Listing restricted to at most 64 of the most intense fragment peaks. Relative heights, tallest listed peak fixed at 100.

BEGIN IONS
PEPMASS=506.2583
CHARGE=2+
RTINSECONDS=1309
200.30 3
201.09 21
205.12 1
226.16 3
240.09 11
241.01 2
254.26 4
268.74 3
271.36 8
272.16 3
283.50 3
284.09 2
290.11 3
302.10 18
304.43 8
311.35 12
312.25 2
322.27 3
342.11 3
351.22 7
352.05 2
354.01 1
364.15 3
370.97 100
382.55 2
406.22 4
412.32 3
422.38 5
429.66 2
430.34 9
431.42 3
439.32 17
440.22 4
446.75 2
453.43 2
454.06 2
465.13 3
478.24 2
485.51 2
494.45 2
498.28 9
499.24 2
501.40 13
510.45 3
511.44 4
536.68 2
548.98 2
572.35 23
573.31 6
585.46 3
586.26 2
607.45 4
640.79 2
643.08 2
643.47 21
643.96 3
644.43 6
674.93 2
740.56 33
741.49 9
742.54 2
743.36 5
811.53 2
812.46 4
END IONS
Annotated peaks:
y3 +PAD 302.10
y4 +K 430.34
y5 +A 501.40
y6 +A 572.35
y7 +A 643.47
y8 +P 740.56
y8^2+ 370.97
y9 +A 811.53
b2 +EA 201.09
b6 511.44
b3-18 254.26
b4-18 351.22
b5-18 422.38
b4-18 iso1 352.05
y4 iso1 431.42
y6 iso1 573.31
y8 iso1 741.49
Proposed peptides:
#1 EAAPAAAKPAD - almost certain
Molecular formula: C43H70N12O16
Theoretical neutral mass: 1010.5033 Da
Bonds covered: 7 of 10
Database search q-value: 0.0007
Neutral mass: 1010.502 Da
Peptide ends: one end was not made by the enzyme
Order taken from the database: E1-A2, P9-D11

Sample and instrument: In terms of species, the sample is from Arabidopsis thaliana. Conditions of this sample: genotype: DCS4 overexpression (Flag tag); treatment: immunoprecipitation bait DCS4 (Flag tag). Proteolytic enzyme: trypsin. Fragmentation: HCD; instrument: Orbitrap Fusion. Expect fragment mass errors of up to 0.5 m/z.